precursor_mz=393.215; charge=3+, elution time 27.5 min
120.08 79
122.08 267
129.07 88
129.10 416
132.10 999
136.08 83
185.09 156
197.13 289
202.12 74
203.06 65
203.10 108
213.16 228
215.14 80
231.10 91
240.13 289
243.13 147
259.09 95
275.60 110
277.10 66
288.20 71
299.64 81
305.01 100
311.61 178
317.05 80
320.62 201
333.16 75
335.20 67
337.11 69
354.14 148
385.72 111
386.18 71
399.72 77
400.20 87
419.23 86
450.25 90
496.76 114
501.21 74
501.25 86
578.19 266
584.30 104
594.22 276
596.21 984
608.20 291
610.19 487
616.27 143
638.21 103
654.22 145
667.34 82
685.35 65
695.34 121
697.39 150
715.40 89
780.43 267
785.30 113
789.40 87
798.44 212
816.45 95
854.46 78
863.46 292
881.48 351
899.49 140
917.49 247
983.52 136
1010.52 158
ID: EKSKELTTEI (90%)
Cleavages seen: 4 of 9
Neutral mass: 1176.623 Da
Residues whose order the peaks leave open: E1-L6
Peak labels:
132.10,y1+
240.13,b2-H2O+
243.13,y2-H2O+
399.72,b7-H2O++
450.25,b8-H2O++
584.30,b5-H2O+
697.39,b6-H2O+
715.40,b6+
798.44,b7-H2O+
816.45,b7+
899.49,b8-H2O+
917.49,b8+

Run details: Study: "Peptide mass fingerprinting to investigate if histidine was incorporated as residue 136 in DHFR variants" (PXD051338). The sample originates from Escherichia coli. Conditions of this sample: material: SDS-PAGE gel band of in vitro translated DHFR (PURE system); extract: in-gel Asp-N digest. The peptides come from proteins digested with Asp-N. The instrument was Orbitrap Exploris 480.